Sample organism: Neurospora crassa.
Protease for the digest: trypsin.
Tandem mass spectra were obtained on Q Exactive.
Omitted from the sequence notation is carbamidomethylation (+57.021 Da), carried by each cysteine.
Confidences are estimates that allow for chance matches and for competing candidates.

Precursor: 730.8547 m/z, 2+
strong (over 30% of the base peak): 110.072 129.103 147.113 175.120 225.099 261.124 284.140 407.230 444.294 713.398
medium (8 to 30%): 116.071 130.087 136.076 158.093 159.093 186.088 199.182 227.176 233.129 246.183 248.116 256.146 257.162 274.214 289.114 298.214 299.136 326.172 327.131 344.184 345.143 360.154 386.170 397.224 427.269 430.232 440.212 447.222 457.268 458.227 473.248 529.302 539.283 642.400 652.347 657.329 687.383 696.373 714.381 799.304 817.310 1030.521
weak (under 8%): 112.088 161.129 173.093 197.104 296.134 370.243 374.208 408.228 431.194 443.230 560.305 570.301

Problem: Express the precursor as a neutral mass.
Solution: 1459.695 Da. Working: subtract the proton mass 1.00728 from the m/z, then multiply by 2.

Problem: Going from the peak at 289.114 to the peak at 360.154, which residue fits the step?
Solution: The interval measures 71.040 and matches alanine (A), residue mass 71.037.

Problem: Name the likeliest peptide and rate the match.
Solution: SSNAAPYISYPYK (0.99)

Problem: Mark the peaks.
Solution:
147.113: y_1
407.230: y_3
570.301: y_4
657.329: y_5
1030.521: y_8
289.114: b_3
360.154: b_4
431.194: b_5
129.103: y_1-18
130.087: y_1-17
458.227: y_7-18(2+)
261.124: a_3
136.076: Imm-Y